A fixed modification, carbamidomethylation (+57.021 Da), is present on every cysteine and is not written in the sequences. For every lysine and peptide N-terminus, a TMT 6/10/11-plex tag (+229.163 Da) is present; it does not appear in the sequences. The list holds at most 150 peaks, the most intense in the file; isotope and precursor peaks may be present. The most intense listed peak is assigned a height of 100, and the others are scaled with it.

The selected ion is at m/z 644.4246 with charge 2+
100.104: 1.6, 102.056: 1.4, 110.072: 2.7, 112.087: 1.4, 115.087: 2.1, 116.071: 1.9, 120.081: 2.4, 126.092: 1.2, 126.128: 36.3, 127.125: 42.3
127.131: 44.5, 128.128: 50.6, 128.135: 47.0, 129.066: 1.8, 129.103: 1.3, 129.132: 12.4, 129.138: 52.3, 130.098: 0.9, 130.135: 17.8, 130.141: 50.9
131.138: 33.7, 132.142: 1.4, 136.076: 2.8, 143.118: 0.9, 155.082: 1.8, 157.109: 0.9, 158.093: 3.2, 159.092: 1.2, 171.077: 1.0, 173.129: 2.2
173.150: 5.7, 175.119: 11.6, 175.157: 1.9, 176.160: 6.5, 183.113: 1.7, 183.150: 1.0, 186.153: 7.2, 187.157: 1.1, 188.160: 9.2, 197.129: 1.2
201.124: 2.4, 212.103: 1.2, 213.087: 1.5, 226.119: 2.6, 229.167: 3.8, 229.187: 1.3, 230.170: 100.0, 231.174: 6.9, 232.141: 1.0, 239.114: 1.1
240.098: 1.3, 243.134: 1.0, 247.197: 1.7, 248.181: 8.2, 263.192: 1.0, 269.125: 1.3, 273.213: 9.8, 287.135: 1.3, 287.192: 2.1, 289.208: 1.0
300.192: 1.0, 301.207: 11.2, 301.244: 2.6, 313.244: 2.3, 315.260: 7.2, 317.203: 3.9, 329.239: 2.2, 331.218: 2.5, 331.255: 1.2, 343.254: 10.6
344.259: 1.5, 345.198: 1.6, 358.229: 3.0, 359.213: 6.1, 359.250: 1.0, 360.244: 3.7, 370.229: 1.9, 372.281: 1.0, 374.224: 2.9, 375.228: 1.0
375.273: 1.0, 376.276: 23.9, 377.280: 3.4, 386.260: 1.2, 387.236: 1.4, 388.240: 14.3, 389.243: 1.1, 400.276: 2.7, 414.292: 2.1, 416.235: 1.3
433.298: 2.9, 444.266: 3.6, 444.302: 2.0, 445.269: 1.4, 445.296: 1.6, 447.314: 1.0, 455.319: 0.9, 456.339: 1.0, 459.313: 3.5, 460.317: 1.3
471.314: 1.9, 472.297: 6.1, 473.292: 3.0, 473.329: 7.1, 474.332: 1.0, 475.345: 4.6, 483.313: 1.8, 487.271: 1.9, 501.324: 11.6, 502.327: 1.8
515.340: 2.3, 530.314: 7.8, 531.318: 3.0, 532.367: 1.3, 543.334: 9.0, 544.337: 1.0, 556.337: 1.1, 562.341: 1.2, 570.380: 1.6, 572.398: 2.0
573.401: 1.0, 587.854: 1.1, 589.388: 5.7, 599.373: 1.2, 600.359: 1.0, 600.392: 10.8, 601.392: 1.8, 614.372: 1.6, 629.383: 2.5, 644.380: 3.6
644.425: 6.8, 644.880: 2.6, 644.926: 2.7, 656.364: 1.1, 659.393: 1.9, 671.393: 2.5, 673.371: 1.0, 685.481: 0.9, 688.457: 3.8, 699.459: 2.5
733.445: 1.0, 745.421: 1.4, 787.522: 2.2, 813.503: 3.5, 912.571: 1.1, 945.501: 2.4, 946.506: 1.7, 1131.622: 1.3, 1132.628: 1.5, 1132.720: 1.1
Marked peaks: intact tag (230.170), reporter ion (129.138), reporter ion (130.141), reporter ion (128.128), reporter ion (128.135), reporter ion (127.131), reporter ion (127.125), reporter ion (126.128), reporter ion (131.138), y1 (376.276), reporter ion (130.135), b2 (388.240), reporter ion (129.132), b3 (501.324), b1 (301.207), b4 (600.392), a1 (273.213), a3 (473.329), intact tag M+1 (231.174), prec^2+ (644.425), y3 (589.388), y2 (475.345), y4 (688.457), a2 (360.244), b6 (813.503), y1 M+1 (377.280), prec^2+ M+1 (644.926), b5 (699.459), y5 (787.522), a4 (572.398), b2-H2O (370.229), b3 M+1 (502.327), b3-H2O (483.313), b4 M+1 (601.392), reporter ion M+1 (132.142), b7 (912.571), b2 M+1 (389.243), SIV internal (300.192), y1-NH3 (359.250), a4 M+1 (573.401), a3 M+1 (474.332)
Peptide: ASIVVNVK
Confidence: near certain, 99%
Chemical formula: C53[13C]8H108N12[15N]2O15
Monoisotopic mass: 1286.8328 Da
Precursor error: +1.5 ppm
Explained intensity: 71%
Backbone bonds with an ion: 7 of 7
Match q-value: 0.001
Precursor neutral mass: 1286.835 Da
Residues the ladder does not order: none

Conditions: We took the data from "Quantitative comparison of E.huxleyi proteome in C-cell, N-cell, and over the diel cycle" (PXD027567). Organism(s): Emiliania huxleyi. Peptides were generated by digestion with trypsin. The instrument in this experiment was Q Exactive HF; ions were fragmented by HCD.